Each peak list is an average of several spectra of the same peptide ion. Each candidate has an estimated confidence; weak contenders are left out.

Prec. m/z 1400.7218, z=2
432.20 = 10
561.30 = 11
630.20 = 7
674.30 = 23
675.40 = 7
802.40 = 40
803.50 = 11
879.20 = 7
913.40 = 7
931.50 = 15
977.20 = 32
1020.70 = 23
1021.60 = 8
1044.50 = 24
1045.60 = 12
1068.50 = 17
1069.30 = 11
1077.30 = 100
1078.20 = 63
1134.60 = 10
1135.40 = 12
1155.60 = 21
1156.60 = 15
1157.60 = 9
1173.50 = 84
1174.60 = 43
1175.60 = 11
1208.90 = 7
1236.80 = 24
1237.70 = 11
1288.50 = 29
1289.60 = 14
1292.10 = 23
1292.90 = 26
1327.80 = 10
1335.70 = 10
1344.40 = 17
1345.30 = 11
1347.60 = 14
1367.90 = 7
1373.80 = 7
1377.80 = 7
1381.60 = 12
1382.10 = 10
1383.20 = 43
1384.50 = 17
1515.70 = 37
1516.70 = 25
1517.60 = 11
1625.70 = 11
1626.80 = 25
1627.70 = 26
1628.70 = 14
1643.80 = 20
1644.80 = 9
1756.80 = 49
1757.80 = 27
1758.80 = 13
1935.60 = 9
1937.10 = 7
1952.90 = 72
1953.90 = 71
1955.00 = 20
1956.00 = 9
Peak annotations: 432.20: y3 +QER, 561.30: y4 +E, 674.30: y5 +L, 802.40: y6 +K, 931.50: y7 +E, 1173.50: y9 +EL, 1288.50: y10 +D, 1515.70: y12 +VQ, 1643.80: y13 +Q, 1756.80: y14 +L, 879.20: y14++, 1952.90: y16 +PV, 977.20: y16++, 1020.70: y17++ +S, 1077.30: y18++ +I, 1134.60: y19++ +D, 1236.80: y21++ +GF, 1344.40: y23++ +SQ, 1157.60: b11, 913.40: y7-H2O, 1155.60: y9-H2O, 1625.70: y13-H2O, 1626.80: y13-NH3, 630.20: b6-H2O, 1044.50: b10 or y8, 675.40: y5 M+1, 803.50: y6 M+1, 1156.60: y9-H2O M+1, 1174.60: y9 M+1, 1289.60: y10 M+1, 1516.70: y12 M+1, 1644.80: y13 M+1, 1757.80: y14 M+1, 1953.90: y16 M+1
Ranked matches:
#1 ISQGFDISPVLQVQDELEKLEQER: 0.99
Modified residues: none
Formula: C122H198N32O43
Theoretical neutral mass: 2799.4291 Da
Intensity explained: 67%

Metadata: The origin of the sample is Rattus norvegicus. These are CID spectra. MS2 resolution: low (0.5 m/z tolerance).